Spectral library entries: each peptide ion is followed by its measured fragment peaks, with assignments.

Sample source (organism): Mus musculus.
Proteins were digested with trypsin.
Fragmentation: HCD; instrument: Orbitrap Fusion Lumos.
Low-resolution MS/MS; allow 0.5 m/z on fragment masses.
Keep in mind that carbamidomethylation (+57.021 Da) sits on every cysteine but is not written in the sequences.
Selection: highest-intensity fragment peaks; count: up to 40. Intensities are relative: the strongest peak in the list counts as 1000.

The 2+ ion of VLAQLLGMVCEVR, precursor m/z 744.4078
    (169.30 203)
    (175.22 136) y1
    (185.31 408) a2
    (200.23 239)
    (209.33 116)
    (213.36 463) b2
    (227.38 138)
    (274.31 131) y2
    (282.25 153)
    (284.34 483) b3
    (301.30 137)
    (313.29 306)
    (326.40 180)
    (397.36 124) y6++
    (412.35 312) b4
    (426.31 192)
    (480.40 127)
    (497.40 153) a5
    (525.62 447) b5
    (539.52 176)
    (563.48 333) y4
    (564.57 115) y4 M+1
    (565.49 136)
    (580.82 117)
    (587.73 117)
    (593.54 175)
    (603.55 119)
    (629.66 1000)
    (638.44 433) b6 or y11++
    (640.76 183)
    (662.40 251) y5
    (695.37 197) b7 or y12++
    (706.09 208)
    (726.46 232)
    (727.45 121)
    (735.09 165)
    (793.27 120) y6
    (850.31 361) y7
    (963.36 170) y8
    (1076.67 189) y9
Posterior probability: 99%